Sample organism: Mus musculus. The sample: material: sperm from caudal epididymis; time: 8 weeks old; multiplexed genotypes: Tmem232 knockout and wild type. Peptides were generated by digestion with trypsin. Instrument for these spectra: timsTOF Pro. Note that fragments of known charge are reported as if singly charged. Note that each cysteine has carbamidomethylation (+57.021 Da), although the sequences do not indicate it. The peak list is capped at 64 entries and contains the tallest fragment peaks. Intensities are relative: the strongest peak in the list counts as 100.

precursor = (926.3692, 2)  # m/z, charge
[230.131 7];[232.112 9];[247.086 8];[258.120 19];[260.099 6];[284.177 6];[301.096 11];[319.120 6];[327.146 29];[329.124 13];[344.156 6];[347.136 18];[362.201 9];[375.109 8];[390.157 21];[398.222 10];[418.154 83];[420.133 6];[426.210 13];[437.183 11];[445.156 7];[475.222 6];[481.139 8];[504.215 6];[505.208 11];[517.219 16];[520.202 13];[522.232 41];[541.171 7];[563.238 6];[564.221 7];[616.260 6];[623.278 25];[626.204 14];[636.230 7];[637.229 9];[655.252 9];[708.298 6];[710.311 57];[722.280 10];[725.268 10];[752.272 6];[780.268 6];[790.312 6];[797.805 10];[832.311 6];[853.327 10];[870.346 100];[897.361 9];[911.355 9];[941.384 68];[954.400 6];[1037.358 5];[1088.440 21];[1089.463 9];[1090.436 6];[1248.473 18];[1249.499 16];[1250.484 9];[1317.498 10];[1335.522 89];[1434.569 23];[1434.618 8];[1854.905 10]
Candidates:
1. AWCVSCFACSTCNTK: firm, 99%
Modified residues: only the fixed ones
Explained intensity: 65%
Protein match: LIM and senescent cell antigen-like-containing domain protein 1 (Lims1, Q99JW4)
Annotated peaks:
mz,ion
362.201,y_3 +NTK
522.232,y_4 +C
623.278,y_5 +T
710.311,y_6 +S
870.346,y_7 +C
941.384,y_8 +A
1088.440,y_9 +F
1248.473,y_10 +C
1335.522,y_11 +S
1434.569,y_12 +V
797.805,y_13²⁺ +C
258.120,b_2 +AW
418.154,b_3 +C
517.219,b_4 +V
911.355,b_7 +SCF
504.215,y_4-H2O
505.208,y_4-NH3
1317.498,y_11-H2O
230.131,a_2
390.157,a_3
329.124,internal-CVS-H2O
347.136,internal-CVS